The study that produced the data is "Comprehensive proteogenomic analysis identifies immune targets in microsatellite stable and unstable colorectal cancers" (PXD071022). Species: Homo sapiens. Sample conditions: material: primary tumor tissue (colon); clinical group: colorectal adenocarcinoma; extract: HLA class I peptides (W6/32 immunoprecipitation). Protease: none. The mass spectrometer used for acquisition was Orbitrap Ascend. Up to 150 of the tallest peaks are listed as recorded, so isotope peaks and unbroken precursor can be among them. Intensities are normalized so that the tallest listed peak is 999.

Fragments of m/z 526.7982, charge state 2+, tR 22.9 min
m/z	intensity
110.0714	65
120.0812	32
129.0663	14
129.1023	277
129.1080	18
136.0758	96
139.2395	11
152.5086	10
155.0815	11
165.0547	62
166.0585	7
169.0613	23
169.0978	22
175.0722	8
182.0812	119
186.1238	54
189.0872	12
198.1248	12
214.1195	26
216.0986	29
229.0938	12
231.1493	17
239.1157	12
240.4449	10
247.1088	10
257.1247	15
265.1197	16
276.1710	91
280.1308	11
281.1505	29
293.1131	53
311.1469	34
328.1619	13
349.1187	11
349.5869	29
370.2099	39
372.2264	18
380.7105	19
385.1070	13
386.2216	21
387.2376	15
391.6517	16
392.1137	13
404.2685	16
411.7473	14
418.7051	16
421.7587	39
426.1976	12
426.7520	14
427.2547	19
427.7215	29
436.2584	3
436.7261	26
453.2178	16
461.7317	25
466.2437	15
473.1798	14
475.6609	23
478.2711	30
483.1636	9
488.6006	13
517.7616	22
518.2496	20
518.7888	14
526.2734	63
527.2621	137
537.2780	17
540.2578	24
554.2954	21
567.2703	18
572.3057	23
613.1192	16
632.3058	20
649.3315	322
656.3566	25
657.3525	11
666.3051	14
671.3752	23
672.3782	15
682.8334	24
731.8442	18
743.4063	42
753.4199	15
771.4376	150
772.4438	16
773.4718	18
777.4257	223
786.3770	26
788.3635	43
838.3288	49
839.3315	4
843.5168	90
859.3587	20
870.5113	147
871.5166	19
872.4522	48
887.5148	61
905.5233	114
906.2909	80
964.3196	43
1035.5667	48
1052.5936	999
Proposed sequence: FKKPGSKNF, 98%
Mods: none | Molecular formula: C50H77N13O12 | Calculated monoisotopic mass: 1051.5815 Da | Cleavages seen: 5 of 8 | Measured neutral mass: 1051.582 Da | Order not fixed by the main ion series: P4-K7
Annotated peaks: 1052.59: precursor | 649.33: y6 | 777.43: y7 | 905.52: y8 | 276.17: b2 | 887.51: b8 | 370.21: int(KPGS) | 120.08: imm F | 632.31: y6-NH3 | 380.71: y7-NH3++ | 773.47: b7 | 404.27: b3 | 387.24: b7++ | 280.13: y2